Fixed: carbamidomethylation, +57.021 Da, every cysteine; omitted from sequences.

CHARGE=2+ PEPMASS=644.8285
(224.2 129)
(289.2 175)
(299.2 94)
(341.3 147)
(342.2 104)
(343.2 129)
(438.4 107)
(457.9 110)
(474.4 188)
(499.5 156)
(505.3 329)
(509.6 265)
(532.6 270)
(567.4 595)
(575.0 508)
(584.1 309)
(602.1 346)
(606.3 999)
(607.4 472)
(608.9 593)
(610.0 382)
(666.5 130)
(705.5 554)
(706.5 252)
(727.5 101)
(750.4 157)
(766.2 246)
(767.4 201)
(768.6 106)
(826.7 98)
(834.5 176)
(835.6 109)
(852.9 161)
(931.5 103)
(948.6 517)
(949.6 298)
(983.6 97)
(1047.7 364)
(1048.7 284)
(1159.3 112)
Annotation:
289.2 y2 +NR
505.3 y4 +SE
606.3 y5 +T
705.5 y6 +V
834.5 y7 +E
948.6 y8 +N
1047.7 y9 +V
341.3 b3 +QLV
584.1 b5 +NE
931.5 y8-NH3
224.2 b2-H2O
438.4 b4-NH3
567.4 b5-NH3
666.5 b6-NH3
767.4 b7-NH3
983.6 b9-NH3
607.4 y5 iso1
706.5 y6 iso1
768.6 b7-NH3 iso1
835.6 y7 iso1
949.6 y8 iso1
1048.7 y9 iso1
Interpretation: QLVNEVTSENR - 99%
Molecular formula: C52H89N17O21
Monoisotopic mass: 1287.6419 Da
Bond coverage: 7 of 10
Observed mass: 1287.642 Da

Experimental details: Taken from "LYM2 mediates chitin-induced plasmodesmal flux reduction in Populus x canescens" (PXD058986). The sample comes from Populus tremula x Populus alba. Digestion was done with trypsin. Spectra from LTQ Orbitrap Velos. Expect fragment mass errors of up to 0.5 m/z.